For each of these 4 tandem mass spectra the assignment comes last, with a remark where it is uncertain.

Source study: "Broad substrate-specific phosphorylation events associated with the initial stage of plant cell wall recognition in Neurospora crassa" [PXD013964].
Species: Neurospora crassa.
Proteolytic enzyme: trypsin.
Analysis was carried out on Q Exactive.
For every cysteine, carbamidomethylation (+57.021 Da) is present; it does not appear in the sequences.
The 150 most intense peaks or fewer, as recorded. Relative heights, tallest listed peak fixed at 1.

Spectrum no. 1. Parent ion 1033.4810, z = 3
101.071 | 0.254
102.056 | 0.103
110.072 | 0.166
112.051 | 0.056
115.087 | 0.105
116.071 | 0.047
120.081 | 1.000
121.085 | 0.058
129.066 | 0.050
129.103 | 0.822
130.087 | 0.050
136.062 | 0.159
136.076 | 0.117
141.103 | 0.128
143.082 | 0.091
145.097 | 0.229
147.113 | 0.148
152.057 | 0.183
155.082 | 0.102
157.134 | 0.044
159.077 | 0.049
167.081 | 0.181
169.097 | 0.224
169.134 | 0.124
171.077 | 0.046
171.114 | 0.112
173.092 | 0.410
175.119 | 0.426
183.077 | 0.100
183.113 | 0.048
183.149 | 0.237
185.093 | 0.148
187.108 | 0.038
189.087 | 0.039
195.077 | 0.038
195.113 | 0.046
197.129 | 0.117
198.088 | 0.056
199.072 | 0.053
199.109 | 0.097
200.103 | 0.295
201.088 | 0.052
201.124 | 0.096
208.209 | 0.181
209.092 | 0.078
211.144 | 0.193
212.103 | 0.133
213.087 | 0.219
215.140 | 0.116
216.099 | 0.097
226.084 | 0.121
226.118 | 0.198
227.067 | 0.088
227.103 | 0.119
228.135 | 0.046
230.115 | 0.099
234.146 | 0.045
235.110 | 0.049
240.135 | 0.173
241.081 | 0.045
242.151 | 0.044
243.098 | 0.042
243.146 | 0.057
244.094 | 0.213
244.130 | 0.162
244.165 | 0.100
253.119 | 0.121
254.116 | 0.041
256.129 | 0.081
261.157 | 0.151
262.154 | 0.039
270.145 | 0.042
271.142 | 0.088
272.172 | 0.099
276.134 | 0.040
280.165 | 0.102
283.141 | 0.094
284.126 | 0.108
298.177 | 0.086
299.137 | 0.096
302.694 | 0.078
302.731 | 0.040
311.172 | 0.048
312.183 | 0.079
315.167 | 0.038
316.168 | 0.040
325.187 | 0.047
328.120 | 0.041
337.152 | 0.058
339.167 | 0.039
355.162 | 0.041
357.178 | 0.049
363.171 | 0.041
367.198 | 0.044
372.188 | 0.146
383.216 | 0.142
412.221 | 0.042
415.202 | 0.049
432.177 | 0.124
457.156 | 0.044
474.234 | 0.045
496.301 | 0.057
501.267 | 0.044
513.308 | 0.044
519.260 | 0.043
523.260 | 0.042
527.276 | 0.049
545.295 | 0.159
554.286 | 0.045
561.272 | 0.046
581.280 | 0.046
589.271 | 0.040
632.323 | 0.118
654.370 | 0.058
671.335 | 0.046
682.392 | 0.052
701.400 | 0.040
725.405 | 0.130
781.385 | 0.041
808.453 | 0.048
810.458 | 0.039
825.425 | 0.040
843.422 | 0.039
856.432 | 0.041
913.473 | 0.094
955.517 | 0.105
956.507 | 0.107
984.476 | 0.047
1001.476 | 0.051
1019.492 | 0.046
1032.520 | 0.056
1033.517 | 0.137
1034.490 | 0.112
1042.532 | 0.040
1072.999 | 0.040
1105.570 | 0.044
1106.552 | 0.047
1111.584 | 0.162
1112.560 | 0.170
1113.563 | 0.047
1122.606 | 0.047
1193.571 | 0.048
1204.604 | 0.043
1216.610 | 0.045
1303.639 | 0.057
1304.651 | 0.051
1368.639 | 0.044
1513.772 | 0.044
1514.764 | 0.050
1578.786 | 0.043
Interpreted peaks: 175.12 y1, 312.18 y2, 383.22 y3, 496.30 y4, 654.37 y6, 725.41 y7, 1106.55 y10, 1193.57 y11, 173.09 b2, 244.13 b3, 372.19 b4, 519.26 b5, 955.52 y9-CH4SO, 1216.61 y12-CH4SO, 1303.64 y13-CH4SO, 1513.77 y15-CH4SO, 155.08 b2-H2O, 226.12 b3-H2O, 355.16 b4-NH3, 589.27 b6-NH3, 145.10 a2, 212.10 ASA-H2O internal, 230.12 ASA internal, 271.14 AAQ internal, 280.17 PIS-H2O internal, 298.18 PIS internal, 561.27 PSTFQ internal, 101.07 immonium Q, 110.07 immonium H, 120.08 immonium F, 121.09 immonium F+i, 1304.65 y13-CH4SO+i, 1514.76 y15-CH4SO+i
Top hit: TAAQFSVSPSTFQS[+79.9663]PISSSSFM[+15.9949]ASALAHR picked at isotope +2 (long shot, 30%) / TAAQFSVS[+79.9663]PSTFQSPISSSSFM[+15.9949]ASALAHR picked at isotope +2 (long shot, 20%) / TAAQFSVSPSTFQSPISS[+79.9663]SSFM[+15.9949]ASALAHR picked at isotope +2 (long shot, 15%) / TAAQFSVSPSTFQSPIS[+79.9663]SSSFM[+15.9949]ASALAHR picked at isotope +2 (long shot, 15%) / something unlisted (long shot, 20%)
The fragments leave the site open.
Measured neutral mass: 3097.421 Da (M+2 peak)

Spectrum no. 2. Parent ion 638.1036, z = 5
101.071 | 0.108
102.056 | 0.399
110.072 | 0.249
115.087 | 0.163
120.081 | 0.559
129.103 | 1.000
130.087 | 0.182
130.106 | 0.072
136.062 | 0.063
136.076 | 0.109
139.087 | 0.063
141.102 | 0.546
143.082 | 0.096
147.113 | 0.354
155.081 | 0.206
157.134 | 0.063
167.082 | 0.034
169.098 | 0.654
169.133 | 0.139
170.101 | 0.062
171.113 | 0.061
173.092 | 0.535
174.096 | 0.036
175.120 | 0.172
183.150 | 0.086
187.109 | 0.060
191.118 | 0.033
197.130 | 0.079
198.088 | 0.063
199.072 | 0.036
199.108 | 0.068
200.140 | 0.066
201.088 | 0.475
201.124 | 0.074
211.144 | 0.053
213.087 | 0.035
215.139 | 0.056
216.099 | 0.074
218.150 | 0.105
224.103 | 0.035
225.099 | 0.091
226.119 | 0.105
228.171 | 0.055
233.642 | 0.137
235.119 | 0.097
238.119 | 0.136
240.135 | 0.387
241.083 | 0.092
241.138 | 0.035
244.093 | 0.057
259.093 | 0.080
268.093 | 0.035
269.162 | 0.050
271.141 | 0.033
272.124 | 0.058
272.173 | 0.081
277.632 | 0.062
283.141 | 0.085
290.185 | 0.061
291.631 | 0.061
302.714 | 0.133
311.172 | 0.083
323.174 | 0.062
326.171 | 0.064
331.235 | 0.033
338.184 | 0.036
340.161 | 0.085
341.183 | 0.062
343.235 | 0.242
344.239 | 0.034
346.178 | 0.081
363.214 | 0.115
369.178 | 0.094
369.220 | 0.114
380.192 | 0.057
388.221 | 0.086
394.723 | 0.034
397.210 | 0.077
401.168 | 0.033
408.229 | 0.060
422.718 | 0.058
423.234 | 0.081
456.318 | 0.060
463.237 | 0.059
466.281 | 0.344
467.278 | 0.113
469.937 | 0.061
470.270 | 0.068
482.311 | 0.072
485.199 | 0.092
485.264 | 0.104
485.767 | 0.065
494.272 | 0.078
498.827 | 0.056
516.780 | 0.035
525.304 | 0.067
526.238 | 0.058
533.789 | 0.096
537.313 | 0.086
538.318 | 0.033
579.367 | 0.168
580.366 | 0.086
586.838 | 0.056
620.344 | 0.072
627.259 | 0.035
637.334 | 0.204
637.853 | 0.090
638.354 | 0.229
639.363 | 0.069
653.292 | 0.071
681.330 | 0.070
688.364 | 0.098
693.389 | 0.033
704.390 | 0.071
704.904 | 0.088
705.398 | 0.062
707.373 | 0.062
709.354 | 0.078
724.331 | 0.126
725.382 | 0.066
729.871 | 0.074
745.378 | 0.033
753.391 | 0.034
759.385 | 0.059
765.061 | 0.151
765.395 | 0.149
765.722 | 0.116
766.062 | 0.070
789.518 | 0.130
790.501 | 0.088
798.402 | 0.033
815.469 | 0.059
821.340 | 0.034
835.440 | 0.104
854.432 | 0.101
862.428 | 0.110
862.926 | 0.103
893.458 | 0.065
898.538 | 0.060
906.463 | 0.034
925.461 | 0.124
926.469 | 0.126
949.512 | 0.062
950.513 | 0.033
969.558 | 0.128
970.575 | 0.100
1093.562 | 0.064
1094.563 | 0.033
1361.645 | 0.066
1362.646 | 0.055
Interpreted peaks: 147.11 y1, 218.15 y2, 331.24 y3, 688.36 y6, 835.44 y7, 906.46 y8, 1361.65 y12, 681.33 y12^2, 745.38 y13^2, 862.43 y15^2, 926.47 y16^2, 765.06 y21^3, 201.09 b2, 129.10 y1-H2O, 130.09 y1-NH3, 200.14 y2-H2O, 201.12 y2-NH3, 485.20 b5-H3PO4, 653.29 b7-H3PO4, 724.33 b8-H3PO4, 173.09 a2, 240.14 PAA internal, 311.17 PAAA internal, 341.18 KPD internal, 363.21 KPH internal, 408.23 PAAAP internal, 101.07 immonium Q, 102.06 immonium E, 110.07 immonium H, 120.08 immonium F, 130.11 y1-H2O+i, 174.10 a2+i, 241.14 PAA internal+i, 765.40 y21^3+i, 862.93 y15^2+i, 1362.65 y12+i
Top hit: AESQS[+79.9663]PAAAPAATTKPHKPDQDAFNENLAK picked at isotope +1 (likely, 80%) / AES[+79.9663]QSPAAAPAATTKPHKPDQDAFNENLAK picked at isotope +1 (long shot, 5%)
The fragments leave the site open.
Measured neutral mass: 3185.482 Da (M+1 peak)

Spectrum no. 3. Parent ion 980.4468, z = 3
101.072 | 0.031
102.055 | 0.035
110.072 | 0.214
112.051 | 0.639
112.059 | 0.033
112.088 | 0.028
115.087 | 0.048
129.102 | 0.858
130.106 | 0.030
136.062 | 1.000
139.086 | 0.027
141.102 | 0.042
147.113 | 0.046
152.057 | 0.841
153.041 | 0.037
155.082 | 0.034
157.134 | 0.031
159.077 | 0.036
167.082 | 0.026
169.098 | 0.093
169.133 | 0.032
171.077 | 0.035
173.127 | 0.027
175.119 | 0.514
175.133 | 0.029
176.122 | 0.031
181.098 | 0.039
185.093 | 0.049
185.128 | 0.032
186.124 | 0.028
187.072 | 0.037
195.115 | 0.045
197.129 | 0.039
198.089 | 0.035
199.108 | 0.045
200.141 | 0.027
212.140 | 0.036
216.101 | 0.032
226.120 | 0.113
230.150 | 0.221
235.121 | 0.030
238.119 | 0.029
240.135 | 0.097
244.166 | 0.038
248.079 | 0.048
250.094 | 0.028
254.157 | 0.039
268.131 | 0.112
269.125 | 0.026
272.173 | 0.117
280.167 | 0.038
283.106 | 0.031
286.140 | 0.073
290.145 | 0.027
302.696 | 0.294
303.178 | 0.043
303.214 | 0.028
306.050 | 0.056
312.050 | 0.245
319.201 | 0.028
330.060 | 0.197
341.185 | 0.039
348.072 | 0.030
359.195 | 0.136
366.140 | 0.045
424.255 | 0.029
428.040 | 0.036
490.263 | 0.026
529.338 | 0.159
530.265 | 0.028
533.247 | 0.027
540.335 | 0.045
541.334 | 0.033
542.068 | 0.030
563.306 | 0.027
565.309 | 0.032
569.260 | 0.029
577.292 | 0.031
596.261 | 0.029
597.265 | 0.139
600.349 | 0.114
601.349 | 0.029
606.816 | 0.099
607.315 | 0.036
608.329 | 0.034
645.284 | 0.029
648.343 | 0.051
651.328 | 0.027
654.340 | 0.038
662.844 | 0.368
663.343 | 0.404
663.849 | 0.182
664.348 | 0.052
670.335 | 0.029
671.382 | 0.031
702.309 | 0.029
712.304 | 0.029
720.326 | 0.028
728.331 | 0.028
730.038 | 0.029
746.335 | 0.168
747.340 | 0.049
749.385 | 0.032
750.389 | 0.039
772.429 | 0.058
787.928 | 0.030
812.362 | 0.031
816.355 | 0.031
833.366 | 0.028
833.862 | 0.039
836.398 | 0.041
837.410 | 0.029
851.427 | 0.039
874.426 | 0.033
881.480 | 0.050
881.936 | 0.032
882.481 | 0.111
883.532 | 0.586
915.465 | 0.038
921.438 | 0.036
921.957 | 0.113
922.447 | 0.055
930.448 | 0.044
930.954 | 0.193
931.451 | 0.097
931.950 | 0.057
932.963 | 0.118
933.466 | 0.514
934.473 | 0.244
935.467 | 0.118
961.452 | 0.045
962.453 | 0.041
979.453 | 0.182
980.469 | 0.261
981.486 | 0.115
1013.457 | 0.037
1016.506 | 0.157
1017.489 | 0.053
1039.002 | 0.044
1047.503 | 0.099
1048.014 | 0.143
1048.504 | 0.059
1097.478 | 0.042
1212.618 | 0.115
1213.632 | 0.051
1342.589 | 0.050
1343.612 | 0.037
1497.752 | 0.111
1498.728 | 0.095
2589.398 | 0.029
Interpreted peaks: 175.12 y1, 290.15 y2, 490.26 y4, 577.29 y5, 648.34 y6, 836.40 y8, 933.47 y9, 230.15 b2, 359.20 b3, 530.27 b5, 746.34 b7, 1342.59 b13, 720.33 b14^2, 915.47 y9-H2O, 1016.51 y10-H3PO4, 1212.62 y12-H3PO4, 606.82 y12-H3PO4^2, 1497.75 y15-H3PO4, 749.39 y15-H3PO4^2, 1047.50 y21-H3PO4^2, 212.14 b2-H2O, 341.19 b3-H2O, 728.33 b7-H2O, 268.13 PTS-H2O internal, 286.14 PTS internal, 597.27 PSSTSH internal, 102.06 immonium E, 110.07 immonium H, 112.09 immonium R-NH3, 176.12 y1+i, 607.32 y12-H3PO4^2+i, 747.34 b7+i, 934.47 y9+i, 1048.01 y21-H3PO4^2+i, 1213.63 y12-H3PO4+i
Top hit: TKEGNTDPSSTSHPTSPVT[+79.9663]PTSASSLDR picked at isotope +2 (very likely, 85%) / something unlisted (long shot, 15%)
Measured neutral mass: 2938.319 Da (M+2 peak)

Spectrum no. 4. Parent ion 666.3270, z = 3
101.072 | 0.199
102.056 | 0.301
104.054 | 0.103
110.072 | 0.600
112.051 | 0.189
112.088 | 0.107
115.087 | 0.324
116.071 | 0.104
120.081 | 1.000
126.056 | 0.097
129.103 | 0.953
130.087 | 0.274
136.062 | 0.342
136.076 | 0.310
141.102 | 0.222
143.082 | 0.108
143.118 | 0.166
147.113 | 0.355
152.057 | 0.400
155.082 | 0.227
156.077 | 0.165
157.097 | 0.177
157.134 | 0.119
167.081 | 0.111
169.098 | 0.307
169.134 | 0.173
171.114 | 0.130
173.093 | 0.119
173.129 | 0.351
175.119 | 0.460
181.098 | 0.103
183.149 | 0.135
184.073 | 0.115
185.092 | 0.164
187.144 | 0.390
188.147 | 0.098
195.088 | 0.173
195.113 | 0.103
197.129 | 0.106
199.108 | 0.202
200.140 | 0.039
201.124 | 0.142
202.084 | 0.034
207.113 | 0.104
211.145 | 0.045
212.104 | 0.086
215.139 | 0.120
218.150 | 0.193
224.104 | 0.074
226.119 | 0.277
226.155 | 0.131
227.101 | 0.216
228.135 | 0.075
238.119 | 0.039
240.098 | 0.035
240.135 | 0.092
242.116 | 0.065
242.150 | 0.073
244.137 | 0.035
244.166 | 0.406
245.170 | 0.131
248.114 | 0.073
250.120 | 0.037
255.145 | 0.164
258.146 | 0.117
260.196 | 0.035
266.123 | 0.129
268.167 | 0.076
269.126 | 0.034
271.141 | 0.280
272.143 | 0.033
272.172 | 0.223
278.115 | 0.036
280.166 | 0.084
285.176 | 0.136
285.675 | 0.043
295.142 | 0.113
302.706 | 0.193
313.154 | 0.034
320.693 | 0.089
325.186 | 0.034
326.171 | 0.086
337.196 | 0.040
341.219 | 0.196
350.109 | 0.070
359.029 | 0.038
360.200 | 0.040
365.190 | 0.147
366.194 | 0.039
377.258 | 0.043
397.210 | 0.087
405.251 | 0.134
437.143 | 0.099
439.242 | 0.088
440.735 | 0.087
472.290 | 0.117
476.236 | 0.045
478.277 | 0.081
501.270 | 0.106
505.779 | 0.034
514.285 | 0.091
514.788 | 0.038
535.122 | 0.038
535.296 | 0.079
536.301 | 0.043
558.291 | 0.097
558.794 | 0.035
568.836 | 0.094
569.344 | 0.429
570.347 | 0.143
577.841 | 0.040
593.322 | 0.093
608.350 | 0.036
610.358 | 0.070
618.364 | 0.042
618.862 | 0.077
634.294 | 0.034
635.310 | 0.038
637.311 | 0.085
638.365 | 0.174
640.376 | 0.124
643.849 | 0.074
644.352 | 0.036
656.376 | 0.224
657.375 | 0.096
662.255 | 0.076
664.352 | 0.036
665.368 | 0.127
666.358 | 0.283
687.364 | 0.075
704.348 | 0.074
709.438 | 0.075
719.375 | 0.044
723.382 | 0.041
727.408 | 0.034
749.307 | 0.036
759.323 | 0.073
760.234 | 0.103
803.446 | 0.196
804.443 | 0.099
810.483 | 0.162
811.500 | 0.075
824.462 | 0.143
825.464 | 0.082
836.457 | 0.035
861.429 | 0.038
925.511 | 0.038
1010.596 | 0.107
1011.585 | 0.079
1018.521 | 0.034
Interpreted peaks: 175.12 y1, 272.17 y2, 472.29 y4, 569.34 y5, 285.18 y5^2, 656.38 y6, 803.45 y7, 173.09 b2, 255.15 y2-NH3, 228.14 y4-NH3^2, 638.37 y6-H2O, 478.28 y9-H2O^2, 155.08 b2-H2O, 269.13 b3-H2O, 268.17 PGL internal, 112.09 immonium R-NH3, 120.08 immonium F, 285.68 y5^2+i, 570.35 y5+i, 657.38 y6+i, 804.44 y7+i
Top hit: TANSTPVSS[+79.9663]PGLFSPSIPR picked at isotope +2 (long shot, 35%) / TANST[+79.9663]PVSSPGLFSPSIPR picked at isotope +2 (long shot, 30%) / TANSTPVS[+79.9663]SPGLFSPSIPR picked at isotope +2 (long shot, 15%) / TANS[+79.9663]TPVSSPGLFSPSIPR picked at isotope +2 (long shot, 10%)
The fragments leave the site open.
Measured neutral mass: 1995.959 Da (M+2 peak)